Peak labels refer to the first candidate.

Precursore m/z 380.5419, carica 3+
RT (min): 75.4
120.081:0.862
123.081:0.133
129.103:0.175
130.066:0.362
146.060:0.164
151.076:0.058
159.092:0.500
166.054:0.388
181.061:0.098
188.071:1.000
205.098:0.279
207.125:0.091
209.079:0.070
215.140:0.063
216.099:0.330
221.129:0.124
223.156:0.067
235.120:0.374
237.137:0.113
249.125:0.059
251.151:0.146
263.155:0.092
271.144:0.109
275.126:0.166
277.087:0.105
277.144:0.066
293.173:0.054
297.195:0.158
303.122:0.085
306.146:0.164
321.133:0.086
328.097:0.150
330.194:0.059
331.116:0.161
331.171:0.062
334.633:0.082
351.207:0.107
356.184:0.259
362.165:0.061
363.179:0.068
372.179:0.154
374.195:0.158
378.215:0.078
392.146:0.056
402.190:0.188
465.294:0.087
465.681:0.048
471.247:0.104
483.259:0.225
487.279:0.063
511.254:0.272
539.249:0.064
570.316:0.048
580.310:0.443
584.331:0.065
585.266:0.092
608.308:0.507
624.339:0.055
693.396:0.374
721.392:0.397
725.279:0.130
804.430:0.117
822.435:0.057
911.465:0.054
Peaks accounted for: 159.092 is Imm-W, 721.392 is b6, 693.396 is a6, 205.098 is y1, 306.146 is y2, 584.331 is b5, 330.194 is b3-H2O, 911.465 is y7-H2O
Rank 1: LPHHVHLTW (90%)
Formula: C55H78N16O11 | Monoisotopic mass: 1138.6036 Da | Precursor error: +0.2 ppm | Intensity explained: 17% | Cleavages seen: 4 of 8 | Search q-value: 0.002 | Source protein: Pre-mRNA-processing-splicing factor 8 (PRPF8, Q6P2Q9) | Observed mass: 1138.604 Da

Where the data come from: The specimen is from Homo sapiens. Experimental condition: material: lung tumor tissue; clinical group: non-small cell lung carcinoma; extract: MHC class I immunoprecipitation (W6/32), eluted peptides. A protease was not used on the sample before the peptides were measured. Spectra were acquired on orbitrap.